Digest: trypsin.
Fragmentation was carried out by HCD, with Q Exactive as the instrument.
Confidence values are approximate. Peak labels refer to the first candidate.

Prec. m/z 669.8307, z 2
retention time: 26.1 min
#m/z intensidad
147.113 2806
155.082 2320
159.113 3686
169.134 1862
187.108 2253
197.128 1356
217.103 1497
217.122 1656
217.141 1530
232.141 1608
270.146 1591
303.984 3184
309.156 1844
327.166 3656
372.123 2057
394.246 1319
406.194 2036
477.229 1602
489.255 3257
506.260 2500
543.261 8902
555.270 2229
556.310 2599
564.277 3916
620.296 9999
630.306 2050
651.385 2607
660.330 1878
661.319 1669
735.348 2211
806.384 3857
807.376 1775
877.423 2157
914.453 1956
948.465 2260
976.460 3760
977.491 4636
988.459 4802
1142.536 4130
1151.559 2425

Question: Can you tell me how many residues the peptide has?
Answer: 13 residues long.

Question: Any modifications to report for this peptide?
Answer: The answer is no.

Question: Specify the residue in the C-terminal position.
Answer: Lysine (K).

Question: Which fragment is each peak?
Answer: [(147.113, "y1 +K"), (661.319, "y6"), (988.459, "y9 +PET"), (543.261, "y10^2 +P"), (1142.536, "y11 +G"), (620.296, "y12^2 +P"), (197.128, "b2 +VP"), (660.330, "b7-H2O"), (169.134, "a2")]

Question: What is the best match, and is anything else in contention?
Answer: VPGPPETAEQGEK (almost certain, 99%)

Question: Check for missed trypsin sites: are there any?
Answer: No missed sites.